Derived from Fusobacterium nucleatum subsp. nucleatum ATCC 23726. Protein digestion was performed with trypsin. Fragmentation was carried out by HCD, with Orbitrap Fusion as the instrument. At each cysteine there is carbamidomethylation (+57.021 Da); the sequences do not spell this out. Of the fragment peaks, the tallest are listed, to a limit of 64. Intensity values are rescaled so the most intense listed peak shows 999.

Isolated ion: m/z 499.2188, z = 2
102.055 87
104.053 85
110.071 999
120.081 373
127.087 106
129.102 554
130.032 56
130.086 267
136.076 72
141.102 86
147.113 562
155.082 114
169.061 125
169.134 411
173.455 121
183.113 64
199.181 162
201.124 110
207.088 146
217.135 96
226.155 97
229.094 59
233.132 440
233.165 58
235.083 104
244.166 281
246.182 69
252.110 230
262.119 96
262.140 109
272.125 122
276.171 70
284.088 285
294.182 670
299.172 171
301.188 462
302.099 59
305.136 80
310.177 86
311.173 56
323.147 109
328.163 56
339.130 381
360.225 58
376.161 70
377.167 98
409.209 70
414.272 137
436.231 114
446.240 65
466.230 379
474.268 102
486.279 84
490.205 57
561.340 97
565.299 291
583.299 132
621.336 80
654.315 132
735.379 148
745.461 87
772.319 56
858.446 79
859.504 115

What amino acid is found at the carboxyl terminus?
Lysine, i.e. K.

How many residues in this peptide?
A total of 9 residues.

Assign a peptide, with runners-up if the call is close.
1. EGDMVGDFK | 99%

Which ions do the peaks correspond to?
y(1) (147.113), y(2) (294.182), y(3) (409.209), y(4) (466.230), y(5) (565.299), b(3) (302.099), y(1)-H2O (129.102), y(1)-NH3 (130.086), y(2)-H2O (276.171), b(2)-H2O (169.061), b(3)-H2O (284.088), a(1) (102.055), int(VGD) (272.125), M immonium (104.053), F immonium (120.081)
Probable second peptide in the scan: HNALFIGPK (2+), giving y(2) (244.166), b(2) (252.110), y(3) (301.188), b(3) (323.147), y(4) (414.272), b(4) (436.231), y(5) (561.340), b(5) (583.299), y(7) (745.461), y(8) (859.504)